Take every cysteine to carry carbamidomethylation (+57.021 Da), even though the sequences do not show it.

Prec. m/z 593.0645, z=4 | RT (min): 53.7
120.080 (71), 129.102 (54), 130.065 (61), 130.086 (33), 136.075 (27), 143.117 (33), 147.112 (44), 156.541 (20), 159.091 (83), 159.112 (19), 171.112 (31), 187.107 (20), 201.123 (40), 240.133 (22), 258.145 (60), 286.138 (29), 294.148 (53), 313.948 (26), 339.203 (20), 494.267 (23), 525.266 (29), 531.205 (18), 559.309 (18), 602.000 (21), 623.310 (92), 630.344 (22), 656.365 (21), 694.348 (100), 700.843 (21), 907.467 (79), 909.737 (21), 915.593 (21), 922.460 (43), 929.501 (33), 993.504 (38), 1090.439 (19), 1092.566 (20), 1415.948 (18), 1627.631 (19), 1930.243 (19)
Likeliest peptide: LKGYTSWAIGLSVADLAESIM[Oxidation]K [very likely]
Calculated monoisotopic mass: 2368.2348 Da; Share of listed intensity explained: 67%; Bonds covered: 9 of 21; From protein: L-lactate dehydrogenase A chain (LDHA, P00338); Organism: Homo sapiens; Measured neutral mass: 2368.229 Da; Order taken from the database: L1-A8, I9-S12, D15-L16, S19-I20
What each peak is:
120.080 71 none
129.102 54 y1-H2O
130.065 61 none
130.086 33 y1-NH3
136.075 27 immonium Y
143.117 33 int IG-CO
147.112 44 y1
156.541 20 none
159.091 83 immonium W
159.112 19 none
171.112 31 int IG
187.107 20 int SV
201.123 40 int LS
240.133 22 int GLS-H2O
258.145 60 int GLS
286.138 29 none
294.148 53 y2
313.948 26 none
339.203 20 none
494.267 23 y4
525.266 29 none
531.205 18 none
559.309 18 y5-CH4SO
602.000 21 none
623.310 92 y5
630.344 22 b12-H2O^2+
656.365 21 none
694.348 100 y6
700.843 21 none
907.467 79 b8
909.737 21 none
915.593 21 none
922.460 43 y8
929.501 33 b18-H2O^2+
993.504 38 y9
1090.439 19 none
1092.566 20 y10
1415.948 18 none
1627.631 19 none
1930.243 19 none

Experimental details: The sample comes from Homo sapiens. Digestion protease: trypsin. Fragmentation was carried out by HCD.